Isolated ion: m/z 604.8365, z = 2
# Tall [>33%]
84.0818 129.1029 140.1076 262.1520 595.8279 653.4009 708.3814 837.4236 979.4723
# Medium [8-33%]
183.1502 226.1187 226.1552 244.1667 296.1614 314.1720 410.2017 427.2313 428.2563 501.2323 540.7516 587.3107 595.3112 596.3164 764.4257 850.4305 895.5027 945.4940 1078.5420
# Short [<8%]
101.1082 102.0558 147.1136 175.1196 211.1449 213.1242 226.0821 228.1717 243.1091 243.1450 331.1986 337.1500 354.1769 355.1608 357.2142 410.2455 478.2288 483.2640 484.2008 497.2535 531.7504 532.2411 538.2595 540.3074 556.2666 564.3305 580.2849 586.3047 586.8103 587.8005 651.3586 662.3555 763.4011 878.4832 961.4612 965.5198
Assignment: [Gln->pyro-Glu]-QNKPSSVIQPK (0.50) or other (0.50)
Measured neutral mass: 1207.658 Da
Annotated peaks: 147.1136 is y1, 244.1667 is y2, 428.2563 is y8²⁺, 226.0821 is b2, 354.1769 is b3, 538.2595 is b5, 965.5198 is b9, 483.2640 is b9²⁺, 129.1029 is y1-H2O, 226.1552 is y2-H2O, 653.4009 is y6-H2O, 540.3074 is y10-H2O²⁺, 337.1500 is b3-NH3, 595.8279 is precursor-H2O²⁺, 596.3164 is precursor-NH3²⁺, 427.2313 is internal-NKPS, 84.0818 is imm. K-NH3, 101.1082 is imm. K

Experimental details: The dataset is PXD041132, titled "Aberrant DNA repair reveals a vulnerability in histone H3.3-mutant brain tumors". The sample analysed here came from Homo sapiens. Sample conditions: strain: U2OS; material: cells (histone gel bands from total extract). The digestion used trypsin. Instrument and fragmentation method: Q Exactive HF, HCD.